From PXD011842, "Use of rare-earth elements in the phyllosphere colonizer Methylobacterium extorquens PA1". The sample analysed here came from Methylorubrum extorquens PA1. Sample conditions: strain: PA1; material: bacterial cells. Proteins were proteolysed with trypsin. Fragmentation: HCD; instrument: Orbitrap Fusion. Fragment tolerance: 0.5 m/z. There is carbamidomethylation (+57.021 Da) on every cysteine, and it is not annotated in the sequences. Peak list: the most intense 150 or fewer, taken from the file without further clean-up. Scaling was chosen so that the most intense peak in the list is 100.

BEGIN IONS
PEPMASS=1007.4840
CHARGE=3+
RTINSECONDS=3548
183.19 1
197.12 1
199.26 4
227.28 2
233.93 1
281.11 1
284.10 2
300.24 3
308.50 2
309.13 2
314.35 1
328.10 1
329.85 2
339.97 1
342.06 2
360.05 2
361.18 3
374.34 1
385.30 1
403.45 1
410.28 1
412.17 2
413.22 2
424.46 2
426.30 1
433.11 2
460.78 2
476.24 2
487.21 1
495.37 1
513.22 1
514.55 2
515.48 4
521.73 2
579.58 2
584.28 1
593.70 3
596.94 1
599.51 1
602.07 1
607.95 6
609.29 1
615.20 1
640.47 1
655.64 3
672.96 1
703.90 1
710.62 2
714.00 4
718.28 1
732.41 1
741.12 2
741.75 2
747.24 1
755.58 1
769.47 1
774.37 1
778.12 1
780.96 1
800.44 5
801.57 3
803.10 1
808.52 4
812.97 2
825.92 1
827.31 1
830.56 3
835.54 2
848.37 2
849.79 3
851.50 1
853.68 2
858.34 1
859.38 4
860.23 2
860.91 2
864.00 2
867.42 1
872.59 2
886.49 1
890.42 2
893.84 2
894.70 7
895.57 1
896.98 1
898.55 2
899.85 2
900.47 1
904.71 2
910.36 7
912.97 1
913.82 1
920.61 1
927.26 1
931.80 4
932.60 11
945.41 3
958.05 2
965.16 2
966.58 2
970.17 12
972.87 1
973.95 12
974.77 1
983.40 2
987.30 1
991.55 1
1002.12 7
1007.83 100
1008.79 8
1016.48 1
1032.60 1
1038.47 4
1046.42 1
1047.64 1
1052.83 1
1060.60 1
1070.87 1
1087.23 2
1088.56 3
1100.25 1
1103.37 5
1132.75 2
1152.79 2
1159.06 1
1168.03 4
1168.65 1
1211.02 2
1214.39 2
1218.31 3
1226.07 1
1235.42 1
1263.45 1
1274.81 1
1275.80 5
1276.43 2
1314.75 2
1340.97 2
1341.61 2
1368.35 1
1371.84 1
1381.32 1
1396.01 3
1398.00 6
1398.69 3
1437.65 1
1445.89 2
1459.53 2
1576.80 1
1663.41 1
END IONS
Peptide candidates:
- LLDEDTEEEKTYQLVGEPEADVREGR - firm
Mods: none
Formula: C127H202N34O51
Calculated monoisotopic mass: 3019.4258 Da
Mass error: +1.4 ppm
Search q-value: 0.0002
Source protein: Transcription elongation factor GreA (greA, A0A1S1P4F8)
Residues: 95-120
Neutral mass: 3019.430 Da
Matched peaks:
199.26 a2
227.28 b2
342.06 b3
361.18 y3
602.07 b10 2+
607.95 y11 2+
714.00 y13 2+
778.12 y14 2+
859.38 y15 2+
910.36 y16 2+
932.60 b16 2+
945.41 b8
970.17 y25 3+
973.95 y17 2+
1038.47 y18 2+
1103.37 y19 2+
1168.03 y20 2+
1214.39 y11
1218.31 y21 2+
1275.80 y22 2+
1398.00 y24 2+